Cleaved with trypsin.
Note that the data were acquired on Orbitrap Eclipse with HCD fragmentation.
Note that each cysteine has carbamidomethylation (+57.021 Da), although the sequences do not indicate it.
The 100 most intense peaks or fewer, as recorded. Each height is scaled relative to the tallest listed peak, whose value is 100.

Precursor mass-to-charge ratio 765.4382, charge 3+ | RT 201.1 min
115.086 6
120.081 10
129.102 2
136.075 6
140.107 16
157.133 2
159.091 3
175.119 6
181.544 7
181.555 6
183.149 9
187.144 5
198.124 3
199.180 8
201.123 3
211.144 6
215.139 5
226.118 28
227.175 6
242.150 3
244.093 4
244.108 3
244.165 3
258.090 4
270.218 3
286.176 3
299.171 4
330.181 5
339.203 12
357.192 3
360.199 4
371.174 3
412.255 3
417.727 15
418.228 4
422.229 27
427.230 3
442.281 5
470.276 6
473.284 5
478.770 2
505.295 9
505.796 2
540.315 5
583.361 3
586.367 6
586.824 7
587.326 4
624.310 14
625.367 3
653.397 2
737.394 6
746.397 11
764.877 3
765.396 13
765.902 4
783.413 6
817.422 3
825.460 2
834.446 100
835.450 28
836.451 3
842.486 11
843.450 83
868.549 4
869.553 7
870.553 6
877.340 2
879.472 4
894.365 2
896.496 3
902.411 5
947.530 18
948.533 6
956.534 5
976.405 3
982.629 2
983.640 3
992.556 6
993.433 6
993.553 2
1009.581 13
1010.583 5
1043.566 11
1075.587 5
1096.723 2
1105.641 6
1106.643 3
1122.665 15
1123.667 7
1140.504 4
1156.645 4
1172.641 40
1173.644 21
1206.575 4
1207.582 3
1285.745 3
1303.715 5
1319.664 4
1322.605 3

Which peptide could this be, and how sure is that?
LLGWIQNK(prop)LPQLPITNFSR
Certainty: 90%

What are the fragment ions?
834.45 (y7), 1172.64 (y10), 226.12 (PQ internal), 835.45 (y7 isotope), 1173.64 (y10 isotope), 947.53 (y8), 417.73 (y7 2+), 1122.67 (b9), 624.31 (y5), 1009.58 (b8), 339.20 (LPQ internal), 120.08 (Imm-F), 183.15 (LP-CO internal), 505.30 (b8 2+), 199.18 (a2), 1123.67 (b9 isotope), 586.82 (y10 2+), 211.14 (LP internal), 948.53 (y8 isotope), 1105.64 (b9-NH3), 470.28 (b4), 227.18 (b2), 992.56 (b8-NH3), 737.39 (y6), 175.12 (y1), 215.14 (IT internal), 442.28 (a4), 187.14 (IT-CO internal), 540.32 (IQNK(prop) internal), 1075.59 (y9), 1010.58 (b8 isotope), 299.17 (NK(prop) internal), 587.33 (y10 2+ isotope), 418.23 (y7 2+ isotope), 360.20 (y6-H2O 2+), 198.12 (PQ-CO internal), 583.36 (b5), 1106.64 (b9-NH3 isotope), 817.42 (y7-NH3), 242.15 (IQ internal), 244.11 (GW internal), 159.09 (Imm-W), 357.19 (LGW internal), 427.23 (QNK(prop) internal), 836.45 (y7 2nd isotope), 412.26 (NK(prop)L internal), 505.80 (b8 2+ isotope), 825.46 (b7), 993.55 (b8-NH3 isotope)

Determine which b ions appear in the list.
b2, b4, b5, b7, b8 and b9.

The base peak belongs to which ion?
The ion y7 accounts for m/z 834.446: the last 7 residues (PITNFSR), charge 1+.